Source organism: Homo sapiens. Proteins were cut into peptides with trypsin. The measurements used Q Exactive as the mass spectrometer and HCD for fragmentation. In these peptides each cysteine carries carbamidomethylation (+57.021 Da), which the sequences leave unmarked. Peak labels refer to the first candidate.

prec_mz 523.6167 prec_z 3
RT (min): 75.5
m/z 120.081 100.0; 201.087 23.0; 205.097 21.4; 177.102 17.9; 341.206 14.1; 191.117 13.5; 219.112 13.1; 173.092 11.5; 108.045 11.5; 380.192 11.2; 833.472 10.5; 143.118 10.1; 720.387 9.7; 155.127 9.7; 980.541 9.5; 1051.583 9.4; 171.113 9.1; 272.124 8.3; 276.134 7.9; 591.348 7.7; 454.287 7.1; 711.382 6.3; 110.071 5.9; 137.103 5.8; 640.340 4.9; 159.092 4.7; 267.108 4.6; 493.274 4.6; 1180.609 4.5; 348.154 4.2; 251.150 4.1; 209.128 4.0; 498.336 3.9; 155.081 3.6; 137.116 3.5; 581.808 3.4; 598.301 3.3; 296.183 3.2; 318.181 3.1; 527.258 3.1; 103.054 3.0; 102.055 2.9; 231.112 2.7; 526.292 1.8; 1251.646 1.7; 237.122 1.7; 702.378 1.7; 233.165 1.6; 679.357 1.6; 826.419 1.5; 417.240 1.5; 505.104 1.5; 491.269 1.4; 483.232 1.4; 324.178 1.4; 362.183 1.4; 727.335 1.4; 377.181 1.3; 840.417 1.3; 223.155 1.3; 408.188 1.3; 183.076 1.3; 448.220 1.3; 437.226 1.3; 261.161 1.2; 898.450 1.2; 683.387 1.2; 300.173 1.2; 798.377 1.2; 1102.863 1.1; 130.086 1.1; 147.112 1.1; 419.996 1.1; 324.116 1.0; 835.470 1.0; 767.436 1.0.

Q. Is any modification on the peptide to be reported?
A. Yes. Present: a heavy SILAC label on K13.

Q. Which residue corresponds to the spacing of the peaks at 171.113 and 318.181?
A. The two peaks differ by 147.068; this matches phenylalanine (F), residue mass 147.068.

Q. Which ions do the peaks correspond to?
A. 102.055 E immonium, 110.071 H immonium, 120.081 F immonium, 137.116 y1-H2O, 143.118 a2, 155.127 y1, 159.092 W immonium, 171.113 b2, 173.092 internal AE-CO, 177.102 internal GF-CO, 183.076 internal AE-H2O, 191.117 internal FA-CO, 201.087 internal AE, 205.097 internal GF, 219.112 internal FA, 223.155 internal HL-CO, 233.165 internal FL-CO, 251.150 internal HL, 261.161 internal FL, 267.108 internal EH, 272.124 internal AEA, 276.134 internal GFA, 300.173 b3-H2O, 318.181 b3, 324.178 y2-NH3, 341.206 y2, 348.154 internal FAE, 362.183 internal LEH-H2O, 380.192 internal LEH, 417.240 y6 2+, 437.226 internal HLW, 454.287 y3, 493.274 internal LEHL, 526.292 y8 2+, 527.258 internal FLEH, 581.808 y9-H2O 2+, 591.348 y4, 702.378 y5-H2O, 720.387 y5, 833.472 y6, 980.541 y7, 1051.583 y8, 1180.609 y9, 1251.646 y10

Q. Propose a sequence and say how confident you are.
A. LGFAEAFLEHLWK(+8) - confident, 99%

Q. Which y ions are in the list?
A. y1, y2, y3, y4, y5, y6, y7, y8, y9 and y10.

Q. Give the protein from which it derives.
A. RNA polymerase I-specific transcription initiation factor RRN3 (RRN3, Q9NYV6), residues 376 to 388.